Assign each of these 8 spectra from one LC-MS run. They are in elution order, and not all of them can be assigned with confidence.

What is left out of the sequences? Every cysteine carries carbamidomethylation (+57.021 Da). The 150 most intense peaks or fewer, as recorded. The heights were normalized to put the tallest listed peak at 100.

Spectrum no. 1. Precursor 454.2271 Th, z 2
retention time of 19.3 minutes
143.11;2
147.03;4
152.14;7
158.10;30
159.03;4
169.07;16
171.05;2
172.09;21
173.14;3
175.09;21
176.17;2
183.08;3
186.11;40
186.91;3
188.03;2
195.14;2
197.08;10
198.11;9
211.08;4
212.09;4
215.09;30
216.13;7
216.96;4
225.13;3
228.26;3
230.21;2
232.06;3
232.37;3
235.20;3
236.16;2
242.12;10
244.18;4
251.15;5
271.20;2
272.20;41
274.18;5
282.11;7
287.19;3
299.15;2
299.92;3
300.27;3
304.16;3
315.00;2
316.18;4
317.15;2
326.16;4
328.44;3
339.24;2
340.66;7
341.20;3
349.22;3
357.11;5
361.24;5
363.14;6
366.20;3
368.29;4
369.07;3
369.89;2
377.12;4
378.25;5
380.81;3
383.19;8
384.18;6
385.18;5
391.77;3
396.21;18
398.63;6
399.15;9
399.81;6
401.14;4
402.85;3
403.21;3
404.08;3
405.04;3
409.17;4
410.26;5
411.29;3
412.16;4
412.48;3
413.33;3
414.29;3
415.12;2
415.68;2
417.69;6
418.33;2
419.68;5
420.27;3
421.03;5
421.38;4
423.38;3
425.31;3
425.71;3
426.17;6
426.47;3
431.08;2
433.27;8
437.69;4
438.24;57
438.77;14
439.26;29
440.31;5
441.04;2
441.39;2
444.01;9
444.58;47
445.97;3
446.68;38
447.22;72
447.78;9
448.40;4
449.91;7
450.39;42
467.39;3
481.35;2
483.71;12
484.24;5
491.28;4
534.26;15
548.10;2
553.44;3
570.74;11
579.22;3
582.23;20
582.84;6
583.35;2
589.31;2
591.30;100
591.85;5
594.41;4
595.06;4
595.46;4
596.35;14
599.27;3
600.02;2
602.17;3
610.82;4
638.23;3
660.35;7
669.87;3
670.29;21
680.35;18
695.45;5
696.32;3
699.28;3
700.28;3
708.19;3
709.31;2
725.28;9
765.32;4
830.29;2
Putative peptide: no peptide assigned

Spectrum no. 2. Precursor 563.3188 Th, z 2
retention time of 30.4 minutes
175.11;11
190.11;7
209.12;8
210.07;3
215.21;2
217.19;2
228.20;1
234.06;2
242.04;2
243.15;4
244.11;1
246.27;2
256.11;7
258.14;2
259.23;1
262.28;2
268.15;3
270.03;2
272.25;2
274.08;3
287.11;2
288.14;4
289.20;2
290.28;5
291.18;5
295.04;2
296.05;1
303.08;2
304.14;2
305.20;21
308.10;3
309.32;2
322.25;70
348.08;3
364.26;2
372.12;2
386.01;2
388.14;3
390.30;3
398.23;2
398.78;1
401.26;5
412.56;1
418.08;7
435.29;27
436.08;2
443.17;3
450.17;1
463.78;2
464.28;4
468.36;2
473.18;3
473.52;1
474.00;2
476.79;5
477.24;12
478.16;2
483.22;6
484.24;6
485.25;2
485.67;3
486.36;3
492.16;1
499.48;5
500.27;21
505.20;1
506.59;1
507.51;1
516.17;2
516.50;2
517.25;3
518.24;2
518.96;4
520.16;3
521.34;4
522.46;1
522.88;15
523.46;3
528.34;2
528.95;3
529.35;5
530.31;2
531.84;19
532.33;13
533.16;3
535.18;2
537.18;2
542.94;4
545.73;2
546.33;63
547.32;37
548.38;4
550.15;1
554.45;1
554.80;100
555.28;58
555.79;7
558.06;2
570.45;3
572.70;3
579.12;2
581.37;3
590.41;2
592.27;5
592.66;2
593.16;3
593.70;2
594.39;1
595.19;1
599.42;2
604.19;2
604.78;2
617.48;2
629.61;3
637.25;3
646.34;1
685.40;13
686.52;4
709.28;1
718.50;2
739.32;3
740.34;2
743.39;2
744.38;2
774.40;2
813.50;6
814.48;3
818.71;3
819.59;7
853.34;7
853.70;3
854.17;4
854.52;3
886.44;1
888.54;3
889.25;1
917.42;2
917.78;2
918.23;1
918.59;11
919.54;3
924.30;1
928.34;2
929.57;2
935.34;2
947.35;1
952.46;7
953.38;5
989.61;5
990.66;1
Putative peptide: unknown

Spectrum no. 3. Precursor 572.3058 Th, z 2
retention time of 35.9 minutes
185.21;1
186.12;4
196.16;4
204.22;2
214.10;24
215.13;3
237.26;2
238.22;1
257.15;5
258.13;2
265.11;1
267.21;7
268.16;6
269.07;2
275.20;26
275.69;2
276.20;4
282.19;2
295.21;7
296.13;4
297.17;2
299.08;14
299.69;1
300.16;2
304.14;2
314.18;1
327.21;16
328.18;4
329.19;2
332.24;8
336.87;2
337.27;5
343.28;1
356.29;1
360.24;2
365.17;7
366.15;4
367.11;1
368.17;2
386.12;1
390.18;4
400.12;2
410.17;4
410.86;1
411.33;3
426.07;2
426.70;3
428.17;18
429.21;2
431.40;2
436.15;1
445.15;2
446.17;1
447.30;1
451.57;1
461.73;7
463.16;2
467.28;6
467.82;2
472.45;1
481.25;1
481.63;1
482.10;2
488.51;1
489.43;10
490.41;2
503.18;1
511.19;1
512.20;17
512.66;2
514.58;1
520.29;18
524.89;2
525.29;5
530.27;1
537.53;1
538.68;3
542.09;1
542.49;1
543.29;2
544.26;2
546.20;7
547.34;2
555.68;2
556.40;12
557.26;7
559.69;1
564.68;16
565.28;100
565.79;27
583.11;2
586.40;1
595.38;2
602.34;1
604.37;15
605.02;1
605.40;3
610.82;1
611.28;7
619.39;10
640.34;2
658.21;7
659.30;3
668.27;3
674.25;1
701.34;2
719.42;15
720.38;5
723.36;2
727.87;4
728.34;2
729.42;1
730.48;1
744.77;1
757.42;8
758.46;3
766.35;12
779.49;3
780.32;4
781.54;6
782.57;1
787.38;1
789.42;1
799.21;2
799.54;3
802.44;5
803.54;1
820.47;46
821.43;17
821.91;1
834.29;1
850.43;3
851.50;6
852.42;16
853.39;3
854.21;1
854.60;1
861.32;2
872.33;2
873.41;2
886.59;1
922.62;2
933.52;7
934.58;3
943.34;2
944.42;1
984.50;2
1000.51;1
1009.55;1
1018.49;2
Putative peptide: unassigned

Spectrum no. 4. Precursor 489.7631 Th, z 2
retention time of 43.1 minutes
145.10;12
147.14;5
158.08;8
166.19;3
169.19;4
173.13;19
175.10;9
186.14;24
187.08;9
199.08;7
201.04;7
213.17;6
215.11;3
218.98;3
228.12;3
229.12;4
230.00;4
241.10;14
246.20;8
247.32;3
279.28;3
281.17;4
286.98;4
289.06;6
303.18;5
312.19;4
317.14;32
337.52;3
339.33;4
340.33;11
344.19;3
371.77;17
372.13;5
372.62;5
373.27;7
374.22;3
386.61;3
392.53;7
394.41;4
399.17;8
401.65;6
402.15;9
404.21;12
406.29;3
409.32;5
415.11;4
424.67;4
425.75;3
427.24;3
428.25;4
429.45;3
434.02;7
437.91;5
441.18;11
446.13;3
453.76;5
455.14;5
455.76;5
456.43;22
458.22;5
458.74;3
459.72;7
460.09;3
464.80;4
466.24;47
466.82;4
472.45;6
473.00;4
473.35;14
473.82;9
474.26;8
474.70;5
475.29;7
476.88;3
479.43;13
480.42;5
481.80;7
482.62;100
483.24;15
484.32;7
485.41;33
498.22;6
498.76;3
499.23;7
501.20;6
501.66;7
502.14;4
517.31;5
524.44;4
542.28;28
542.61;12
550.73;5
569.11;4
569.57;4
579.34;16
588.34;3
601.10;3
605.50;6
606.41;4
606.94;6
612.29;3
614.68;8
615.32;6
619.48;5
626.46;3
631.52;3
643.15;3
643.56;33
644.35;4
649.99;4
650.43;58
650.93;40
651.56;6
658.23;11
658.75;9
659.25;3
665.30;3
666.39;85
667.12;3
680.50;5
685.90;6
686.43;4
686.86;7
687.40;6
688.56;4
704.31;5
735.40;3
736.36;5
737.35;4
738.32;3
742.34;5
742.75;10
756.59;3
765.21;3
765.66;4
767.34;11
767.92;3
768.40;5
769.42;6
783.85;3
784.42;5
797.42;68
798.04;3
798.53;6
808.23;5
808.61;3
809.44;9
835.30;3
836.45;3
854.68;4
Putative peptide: unidentified

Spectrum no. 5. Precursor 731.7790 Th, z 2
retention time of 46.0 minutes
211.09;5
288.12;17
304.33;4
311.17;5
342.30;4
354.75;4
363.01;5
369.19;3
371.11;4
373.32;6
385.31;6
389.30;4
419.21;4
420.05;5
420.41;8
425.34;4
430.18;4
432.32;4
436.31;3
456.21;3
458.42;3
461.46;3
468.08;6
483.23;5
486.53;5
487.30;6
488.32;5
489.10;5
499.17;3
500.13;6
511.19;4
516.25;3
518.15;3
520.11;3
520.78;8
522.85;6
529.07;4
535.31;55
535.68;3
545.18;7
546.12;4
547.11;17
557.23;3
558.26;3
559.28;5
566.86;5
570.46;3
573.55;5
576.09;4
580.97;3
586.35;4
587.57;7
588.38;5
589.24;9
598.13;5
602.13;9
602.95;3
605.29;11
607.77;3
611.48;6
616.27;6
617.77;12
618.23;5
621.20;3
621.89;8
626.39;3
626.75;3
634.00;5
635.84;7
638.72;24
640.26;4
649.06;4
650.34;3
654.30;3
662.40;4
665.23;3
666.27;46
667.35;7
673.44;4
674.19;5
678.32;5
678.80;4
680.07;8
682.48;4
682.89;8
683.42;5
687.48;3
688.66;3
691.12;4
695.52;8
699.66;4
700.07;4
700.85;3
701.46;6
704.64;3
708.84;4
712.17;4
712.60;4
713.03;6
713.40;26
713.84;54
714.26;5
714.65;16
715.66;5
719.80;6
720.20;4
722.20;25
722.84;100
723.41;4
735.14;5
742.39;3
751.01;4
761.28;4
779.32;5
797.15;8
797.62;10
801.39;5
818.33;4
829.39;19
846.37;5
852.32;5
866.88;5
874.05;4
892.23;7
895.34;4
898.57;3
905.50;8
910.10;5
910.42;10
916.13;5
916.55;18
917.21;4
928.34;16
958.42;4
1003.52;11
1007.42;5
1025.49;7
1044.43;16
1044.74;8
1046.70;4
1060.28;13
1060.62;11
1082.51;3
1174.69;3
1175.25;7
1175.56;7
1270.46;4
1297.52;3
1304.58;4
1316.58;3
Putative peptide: none found

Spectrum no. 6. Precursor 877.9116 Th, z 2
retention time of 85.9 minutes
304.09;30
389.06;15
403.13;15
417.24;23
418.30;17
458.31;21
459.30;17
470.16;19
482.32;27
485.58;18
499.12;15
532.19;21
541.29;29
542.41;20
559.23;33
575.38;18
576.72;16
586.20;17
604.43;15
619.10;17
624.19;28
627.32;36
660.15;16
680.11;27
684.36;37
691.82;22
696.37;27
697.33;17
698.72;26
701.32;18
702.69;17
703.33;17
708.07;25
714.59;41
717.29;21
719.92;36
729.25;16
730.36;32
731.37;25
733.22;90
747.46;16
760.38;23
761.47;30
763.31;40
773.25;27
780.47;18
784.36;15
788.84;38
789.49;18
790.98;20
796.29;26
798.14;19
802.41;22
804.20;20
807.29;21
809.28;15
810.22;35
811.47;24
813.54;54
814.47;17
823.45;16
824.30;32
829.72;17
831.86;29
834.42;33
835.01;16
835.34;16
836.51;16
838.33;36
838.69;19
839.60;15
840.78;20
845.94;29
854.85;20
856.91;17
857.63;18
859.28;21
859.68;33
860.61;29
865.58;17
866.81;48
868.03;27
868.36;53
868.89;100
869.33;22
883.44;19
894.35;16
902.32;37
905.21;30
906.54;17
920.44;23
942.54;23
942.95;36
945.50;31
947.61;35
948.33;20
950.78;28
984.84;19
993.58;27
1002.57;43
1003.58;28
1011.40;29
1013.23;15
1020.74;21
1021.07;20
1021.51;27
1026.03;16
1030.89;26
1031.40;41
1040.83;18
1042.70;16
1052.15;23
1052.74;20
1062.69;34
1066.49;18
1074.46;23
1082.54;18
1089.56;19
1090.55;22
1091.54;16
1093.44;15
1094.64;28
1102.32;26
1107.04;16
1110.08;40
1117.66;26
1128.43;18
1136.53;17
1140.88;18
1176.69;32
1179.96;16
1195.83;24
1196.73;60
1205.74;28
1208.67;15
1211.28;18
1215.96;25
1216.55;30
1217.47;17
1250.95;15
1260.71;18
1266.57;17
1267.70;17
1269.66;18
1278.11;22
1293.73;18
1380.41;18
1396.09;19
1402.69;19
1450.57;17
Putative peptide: none found

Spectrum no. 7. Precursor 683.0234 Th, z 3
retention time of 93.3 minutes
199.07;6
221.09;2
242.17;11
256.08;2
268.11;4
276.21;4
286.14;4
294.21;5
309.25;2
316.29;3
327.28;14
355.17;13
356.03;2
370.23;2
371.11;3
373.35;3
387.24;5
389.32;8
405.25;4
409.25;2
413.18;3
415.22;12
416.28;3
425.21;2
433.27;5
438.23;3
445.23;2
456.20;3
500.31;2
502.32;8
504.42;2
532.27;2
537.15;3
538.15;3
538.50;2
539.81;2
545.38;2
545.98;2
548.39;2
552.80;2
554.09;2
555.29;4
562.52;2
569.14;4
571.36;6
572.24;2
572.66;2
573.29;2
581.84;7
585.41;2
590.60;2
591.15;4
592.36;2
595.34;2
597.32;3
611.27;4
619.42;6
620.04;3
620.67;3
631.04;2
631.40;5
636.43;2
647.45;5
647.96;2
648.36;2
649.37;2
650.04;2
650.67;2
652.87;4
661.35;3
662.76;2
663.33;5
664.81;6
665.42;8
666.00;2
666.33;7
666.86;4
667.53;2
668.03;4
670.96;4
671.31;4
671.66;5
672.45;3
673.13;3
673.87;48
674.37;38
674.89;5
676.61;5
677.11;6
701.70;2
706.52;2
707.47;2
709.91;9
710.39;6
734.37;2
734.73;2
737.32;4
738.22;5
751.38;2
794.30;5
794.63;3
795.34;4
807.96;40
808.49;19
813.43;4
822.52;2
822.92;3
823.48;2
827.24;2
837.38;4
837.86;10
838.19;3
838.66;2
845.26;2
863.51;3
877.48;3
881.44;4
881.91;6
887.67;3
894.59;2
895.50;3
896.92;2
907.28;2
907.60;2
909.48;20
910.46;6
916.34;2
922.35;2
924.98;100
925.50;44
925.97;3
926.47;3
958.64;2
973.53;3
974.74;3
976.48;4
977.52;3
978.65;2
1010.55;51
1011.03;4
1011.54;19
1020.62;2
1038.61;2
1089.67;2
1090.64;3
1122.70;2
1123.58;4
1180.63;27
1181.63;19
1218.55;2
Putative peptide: unknown

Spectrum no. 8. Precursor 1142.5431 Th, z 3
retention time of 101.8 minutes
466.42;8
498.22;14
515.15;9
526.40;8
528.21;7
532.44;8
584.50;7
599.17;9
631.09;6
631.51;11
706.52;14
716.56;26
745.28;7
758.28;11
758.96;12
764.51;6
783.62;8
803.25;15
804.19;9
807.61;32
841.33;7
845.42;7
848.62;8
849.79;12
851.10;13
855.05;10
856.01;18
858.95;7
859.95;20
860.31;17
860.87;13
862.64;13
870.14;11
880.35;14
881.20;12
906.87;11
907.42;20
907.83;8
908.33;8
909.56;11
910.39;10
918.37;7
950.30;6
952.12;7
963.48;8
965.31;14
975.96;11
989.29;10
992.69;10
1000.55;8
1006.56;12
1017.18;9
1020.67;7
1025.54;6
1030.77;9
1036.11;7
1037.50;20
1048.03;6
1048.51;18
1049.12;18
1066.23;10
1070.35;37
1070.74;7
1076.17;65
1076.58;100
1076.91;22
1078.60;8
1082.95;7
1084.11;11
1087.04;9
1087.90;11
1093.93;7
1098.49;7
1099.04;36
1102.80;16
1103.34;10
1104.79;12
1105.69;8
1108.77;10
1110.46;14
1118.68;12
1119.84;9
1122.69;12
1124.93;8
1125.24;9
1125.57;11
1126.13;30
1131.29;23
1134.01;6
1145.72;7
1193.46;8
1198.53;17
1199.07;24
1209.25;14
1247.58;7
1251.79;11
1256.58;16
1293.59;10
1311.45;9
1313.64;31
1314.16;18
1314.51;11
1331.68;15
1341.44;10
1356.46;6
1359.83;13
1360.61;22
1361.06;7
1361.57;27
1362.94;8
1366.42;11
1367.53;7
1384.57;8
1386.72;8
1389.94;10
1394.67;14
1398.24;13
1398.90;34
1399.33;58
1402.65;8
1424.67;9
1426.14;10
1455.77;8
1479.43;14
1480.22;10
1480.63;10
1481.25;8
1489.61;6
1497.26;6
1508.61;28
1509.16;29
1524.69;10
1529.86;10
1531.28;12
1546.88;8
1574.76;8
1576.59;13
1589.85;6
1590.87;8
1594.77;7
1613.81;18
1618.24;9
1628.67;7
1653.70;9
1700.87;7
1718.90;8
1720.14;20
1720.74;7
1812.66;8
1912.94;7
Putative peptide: RSVSQEAVGALATAAMATPATEDTSEGKADSSTSK - leaning, 70%
Identified fragments:
758.28: b7
807.61: y16²⁺ or b17²⁺
856.01: y17²⁺
880.35: y9
906.87: b19²⁺ or y18²⁺
1098.49: b11
1209.25: b25²⁺
1256.58: y26²⁺
1313.64: a14
1366.42: b28²⁺
1394.67: b15-H2O
1524.69: y15-H2O
1613.81: y16

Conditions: The sample was sourced from Prymnesium parvum. Sample conditions: strain: 12B1; material: lyophilized cell pellet; extract: tryptic peptides (urea/SDS lysate). Enzyme: trypsin. Measured on Orbitrap Fusion (CID). Fragment m/z values are accurate only to about 0.5.